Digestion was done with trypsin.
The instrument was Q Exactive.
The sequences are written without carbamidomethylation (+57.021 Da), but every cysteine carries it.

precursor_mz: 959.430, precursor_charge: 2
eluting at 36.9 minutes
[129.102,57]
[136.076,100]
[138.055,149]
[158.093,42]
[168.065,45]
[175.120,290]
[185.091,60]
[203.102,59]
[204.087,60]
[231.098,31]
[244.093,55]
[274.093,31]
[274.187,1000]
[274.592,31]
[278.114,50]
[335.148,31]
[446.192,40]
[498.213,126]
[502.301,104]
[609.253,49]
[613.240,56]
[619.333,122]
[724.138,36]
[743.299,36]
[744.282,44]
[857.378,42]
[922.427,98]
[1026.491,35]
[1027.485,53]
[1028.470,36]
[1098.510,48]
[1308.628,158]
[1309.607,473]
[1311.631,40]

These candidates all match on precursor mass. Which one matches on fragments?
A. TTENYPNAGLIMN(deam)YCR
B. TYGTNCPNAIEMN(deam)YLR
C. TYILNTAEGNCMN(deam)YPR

A; TTENYPNAGLIMN(deam)YCR. Series b and y, matched ions: 12 for A, 1 for B and 1 for C.

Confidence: 99%
Explained peaks: {"y1": 175.120, "y2": 335.148, "y3": 498.213, "y4": 613.240, "y5": 744.282, "y6": 857.378, "y8": 1027.485, "y9": 1098.510, "y11": 1309.607, "b2": 203.102, "b4": 446.192, "b5": 609.253, "y1-NH3": 158.093, "b2-H2O": 185.091, "internal-TE": 231.098, "internal-EN": 244.093, "internal-NY": 278.114, "Y immonium": 136.076}